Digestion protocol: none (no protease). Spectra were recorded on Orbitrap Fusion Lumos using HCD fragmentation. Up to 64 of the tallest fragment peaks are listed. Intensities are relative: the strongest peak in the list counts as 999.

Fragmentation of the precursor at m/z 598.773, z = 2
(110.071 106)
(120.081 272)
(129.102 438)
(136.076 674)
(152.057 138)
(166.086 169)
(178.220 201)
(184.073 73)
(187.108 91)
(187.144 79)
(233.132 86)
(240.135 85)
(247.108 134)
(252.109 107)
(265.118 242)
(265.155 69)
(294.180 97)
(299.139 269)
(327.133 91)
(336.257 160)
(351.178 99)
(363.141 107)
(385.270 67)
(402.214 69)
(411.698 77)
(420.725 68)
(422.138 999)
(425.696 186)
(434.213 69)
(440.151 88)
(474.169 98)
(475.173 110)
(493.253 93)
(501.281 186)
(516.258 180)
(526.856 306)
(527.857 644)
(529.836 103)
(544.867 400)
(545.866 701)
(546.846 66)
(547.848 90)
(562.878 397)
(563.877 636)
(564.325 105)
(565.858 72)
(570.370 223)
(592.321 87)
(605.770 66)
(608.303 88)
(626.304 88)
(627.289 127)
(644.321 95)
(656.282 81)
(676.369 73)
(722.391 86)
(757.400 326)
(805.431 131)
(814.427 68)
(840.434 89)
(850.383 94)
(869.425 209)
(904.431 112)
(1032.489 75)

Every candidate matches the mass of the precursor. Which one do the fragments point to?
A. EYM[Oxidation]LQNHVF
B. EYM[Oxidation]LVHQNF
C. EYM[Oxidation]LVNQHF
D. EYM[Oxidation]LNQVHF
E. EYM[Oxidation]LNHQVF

Which one? A, EYM[Oxidation]LQNHVF. How many b and y ions does each candidate match? 8 for A, 5 for B, 5 for C, 6 for D and 6 for E.

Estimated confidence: 99%
Ion assignments:
y1 166.09
y2 265.16
y3 402.21
y4 516.26
y5 644.32
y6 757.40
y7 904.43
b3 440.15
y5-NH3 627.29
y7-CH4SO 840.43
b3-H2O 422.14
a2 265.12
internal-NHV 351.18
internal-LQNH 493.25
Imm-H 110.07
Imm-F 120.08
Imm-Y 136.08